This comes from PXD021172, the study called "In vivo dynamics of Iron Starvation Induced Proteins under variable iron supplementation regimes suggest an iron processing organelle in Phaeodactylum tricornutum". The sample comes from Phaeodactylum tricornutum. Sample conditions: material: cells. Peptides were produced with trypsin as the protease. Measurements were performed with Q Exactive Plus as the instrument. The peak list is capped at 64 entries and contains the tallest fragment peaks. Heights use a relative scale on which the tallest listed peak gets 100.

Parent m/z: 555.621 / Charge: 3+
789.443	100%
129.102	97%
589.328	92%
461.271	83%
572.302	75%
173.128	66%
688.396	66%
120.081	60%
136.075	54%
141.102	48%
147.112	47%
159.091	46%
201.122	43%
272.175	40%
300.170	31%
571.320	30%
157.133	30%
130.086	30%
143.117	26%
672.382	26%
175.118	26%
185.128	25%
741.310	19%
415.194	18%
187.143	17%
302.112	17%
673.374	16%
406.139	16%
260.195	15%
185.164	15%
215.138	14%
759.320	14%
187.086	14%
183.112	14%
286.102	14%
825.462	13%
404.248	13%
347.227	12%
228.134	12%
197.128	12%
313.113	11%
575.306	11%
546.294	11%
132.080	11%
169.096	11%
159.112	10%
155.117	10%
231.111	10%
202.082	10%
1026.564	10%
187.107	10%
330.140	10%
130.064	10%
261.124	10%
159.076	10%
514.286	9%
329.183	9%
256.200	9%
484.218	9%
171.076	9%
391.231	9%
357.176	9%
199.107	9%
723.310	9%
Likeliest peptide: IWDSTSSVTVQGGSLK (firm)
Molecular formula: C72H117N19O26
Explained intensity: 63%
Cleavages seen: 10 of 15
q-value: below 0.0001
Source protein: Uncharacterized protein (PTTT1_LOCUS37588, A0A8J9X4X0)
Residues: 32-47
Species: Phaeodactylum tricornutum
Order not shown by the fragments: I1-W2, S4-V8
Matched peaks: [(129.102, "y1-H2O"), (130.086, "y1-NH3"), (147.112, "y1"), (159.091, "imm(W)"), (159.112, "SV-CO internal"), (169.096, "SV-H2O internal"), (173.128, "VT-CO internal"), (183.112, "VT-H2O internal"), (187.107, "SV internal"), (201.122, "VT internal"), (202.082, "GGS internal"), (228.134, "VQ internal"), (260.195, "y2"), (272.175, "a2"), (300.170, "b2"), (302.112, "WD internal"), (329.183, "TVQ internal"), (330.140, "QGGS internal"), (347.227, "y3"), (404.248, "y4"), (415.194, "b3"), (461.271, "y5"), (484.218, "b4-H2O"), (571.320, "y6-H2O"), (572.302, "y6-NH3"), (589.328, "y6"), (688.396, "y7"), (759.320, "b7-H2O"), (789.443, "y8")]